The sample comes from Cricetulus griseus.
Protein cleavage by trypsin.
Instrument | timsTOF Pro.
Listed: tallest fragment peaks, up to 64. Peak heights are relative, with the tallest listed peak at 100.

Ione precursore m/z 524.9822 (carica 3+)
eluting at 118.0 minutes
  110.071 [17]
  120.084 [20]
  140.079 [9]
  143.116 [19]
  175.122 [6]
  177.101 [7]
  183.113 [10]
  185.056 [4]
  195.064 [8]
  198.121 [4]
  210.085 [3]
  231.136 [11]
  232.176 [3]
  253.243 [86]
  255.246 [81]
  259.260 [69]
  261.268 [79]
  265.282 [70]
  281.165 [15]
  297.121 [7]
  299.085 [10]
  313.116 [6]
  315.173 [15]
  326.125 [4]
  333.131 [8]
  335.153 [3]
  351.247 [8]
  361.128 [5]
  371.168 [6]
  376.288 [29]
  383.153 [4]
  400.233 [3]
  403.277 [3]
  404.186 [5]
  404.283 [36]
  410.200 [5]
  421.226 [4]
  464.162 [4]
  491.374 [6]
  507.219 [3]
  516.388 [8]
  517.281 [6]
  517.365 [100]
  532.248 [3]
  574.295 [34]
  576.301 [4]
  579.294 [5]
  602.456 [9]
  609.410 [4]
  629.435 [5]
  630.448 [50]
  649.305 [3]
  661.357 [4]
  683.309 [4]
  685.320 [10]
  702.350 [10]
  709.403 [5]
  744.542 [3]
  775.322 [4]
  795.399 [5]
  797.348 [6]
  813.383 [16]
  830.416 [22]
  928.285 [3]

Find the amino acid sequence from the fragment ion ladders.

With a charge of 3+, the precursor at m/z 524.9822 amounts to 1571.925 Da as a neutral molecule.

y series, C-terminal end first, starting from the mass of water plus a proton (19.018):
y1 175.122: +156.104 = R
y3 404.186: +229.064 = a gap that may be D + N (this step gives no order)
y4 517.281: +113.095 = L/I
y5 574.295: +57.014 = G
y6 702.350: +128.055 = Q
y7 830.416: +128.066 = Q
Intact peptide (MH+) less the final y ion: 742.52 = a stretch of undetermined residues

b series, read from the N-terminus, beginning at a proton (1.007):
b1 404.283: +403.276 = V with the terminal +304.21
b2 517.365: +113.082 = L/I
b3 630.448: +113.083 = L/I

Joining the ladders at b 630.448 and y 830.416: 113.08 = L/I

These singly charged ions give only part of the sequence: (tmtpro)-VLLLQQGL[gap 229.064]R. L is written for L/I.

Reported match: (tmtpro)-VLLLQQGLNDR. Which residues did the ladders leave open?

The gap of 229.064 is ND, calculated 229.070.
Calculated mass 1571.932 Da; observed 1571.925 Da.

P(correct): 0.99
Matched peaks: b2 = 517.37; b3 = 630.45; b1 = 404.28; y5 = 574.30; a1 = 376.29; y7 = 830.42; y7-NH3 = 813.38; y8(3+) = 315.17; y6-NH3 = 685.32; y6 = 702.35; a3 = 602.46; y1 = 175.12; y4 = 517.28; y3 = 404.19